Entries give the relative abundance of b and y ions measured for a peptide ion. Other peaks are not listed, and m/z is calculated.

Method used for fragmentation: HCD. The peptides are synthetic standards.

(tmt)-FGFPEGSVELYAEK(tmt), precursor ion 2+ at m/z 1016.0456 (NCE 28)
376.276	509	y1
377.239	280	b1
434.260	470	b2
505.318	260	y2
576.355	370	y3
581.328	999	b3
678.381	30	b4
725.885	80	y11^2
739.419	330	y4
807.424	270	b5
852.503	260	y5
864.445	80	b6
951.477	190	b7
981.545	230	y6
1050.546	120	b8
1080.614	110	y7
1167.646	80	y8
1179.588	290	b9
1224.667	280	y9
1292.672	220	b10
1353.710	80	y10
1450.763	819	y11
1455.736	150	b11
1526.773	80	b12
1597.831	60	y12
1654.853	160	y13
1655.815	190	b13

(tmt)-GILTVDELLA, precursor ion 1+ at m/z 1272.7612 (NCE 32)
287.192	200	b1
400.276	644	b2
513.360	644	b3
614.407	733	b4
713.476	377	b5
828.503	999	b6
957.545	955	b7
1070.630	488	b8

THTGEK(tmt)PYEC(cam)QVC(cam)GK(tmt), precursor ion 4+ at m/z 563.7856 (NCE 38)
217.152	20	y2^2
239.114	460	b2
297.168	140	y3^2
327.517	20	b7^3
340.162	90	b3
346.702	20	y4^2
376.276	270	y1
424.886	10	b9^3
433.297	659	y2
442.245	460	b6^2
490.772	50	b7^2
526.226	20	b5
553.938	10	b12^3
572.303	180	b8^2
576.306	30	y10^3
593.328	999	y3
636.825	280	b9^2
638.327	20	y12^3
685.326	70	y9^2
692.396	180	y4
716.840	100	b10^2
780.869	90	b11^2
830.404	10	b12^2
883.484	60	b6

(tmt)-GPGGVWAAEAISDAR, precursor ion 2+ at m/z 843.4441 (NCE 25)
175.119	100	y1
246.156	999	y2
287.192	150	b1
361.183	20	y3
441.266	30	b3
448.215	30	y4
498.287	30	b4
561.299	10	y5
597.356	120	b5
632.336	130	y6
700.352	50	y14^2
761.379	20	y7
783.435	80	b6
832.416	50	y8
854.472	90	b7
903.453	70	y9
925.509	50	b8
1054.552	140	b9
1089.532	110	y10
1125.589	80	b10
1188.601	10	y11
1238.673	70	b11
1245.622	20	y12
1325.705	30	b12
1399.696	110	y14
1440.732	559	b13
1511.769	40	b14

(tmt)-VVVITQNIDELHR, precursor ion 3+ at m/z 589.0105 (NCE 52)
175.119	290	y1
312.178	60	y2
329.239	699	b1
425.262	70	y3
428.307	999	b2
527.375	659	b3
554.305	100	y4
640.460	100	b4
669.331	50	y5
741.507	20	b5
782.416	10	y6

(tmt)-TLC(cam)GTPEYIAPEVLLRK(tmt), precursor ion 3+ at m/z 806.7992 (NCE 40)
323.234	30	y3^2
331.218	609	b1
376.276	639	y1
379.776	20	y4^2
429.310	200	y5^2
444.302	390	b2
532.377	60	y2
542.358	250	y7^2
577.877	140	y8^2
604.333	310	b3
634.419	30	y9^2
645.461	50	y3
661.354	340	b4
715.950	60	y10^2
758.545	80	y4
762.402	999	b5
780.472	50	y11^2
828.998	100	y12^2
857.613	140	y5
879.522	10	y13^2
988.497	679	b7
1083.709	739	y7
1151.560	230	b8
1154.746	440	y8
1264.645	60	b9
1267.830	140	y9
1335.682	40	b10
1430.893	70	y10
1559.936	30	y11
1656.989	110	y12

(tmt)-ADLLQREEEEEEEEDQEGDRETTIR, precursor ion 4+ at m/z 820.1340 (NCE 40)
175.119	989	y1
288.203	110	y2
301.207	150	b1
388.225	430	y6^2
389.251	100	y3
416.234	999	b2
445.738	20	y7^2
463.785	90	b6^2
474.249	260	y8^2
490.298	260	y4
528.306	60	b7^2
529.318	609	b3
538.770	40	y9^2
592.827	110	b8^2
602.799	480	y10^2
619.341	230	y5
642.402	410	b4
657.349	170	b9^2
660.313	100	y11^2
721.870	230	b10^2
724.834	70	y12^2
770.461	190	b5
775.442	50	y6
786.391	270	b11^2
789.356	60	y13^2
850.912	230	b12^2
853.877	60	y14^2
887.065	10	b20^3
915.434	140	b13^2
918.398	50	y15^2
947.490	20	y8
954.767	40	y23^3
979.955	70	b14^2
982.919	20	y16^2
997.444	10	b23^3
1037.469	170	b15^2
1101.498	20	b16^2
1111.962	20	y18^2
1252.043	20	b19^2
1431.647	20	y23^2

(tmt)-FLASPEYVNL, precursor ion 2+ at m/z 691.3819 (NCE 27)
132.102	30	y1
246.145	539	y2
345.213	90	y3
377.239	20	b1
490.323	50	b2
508.277	10	y4
561.360	140	b3
648.392	480	b4
734.372	40	y6
874.487	999	b6
1037.551	609	b7
1136.619	390	b8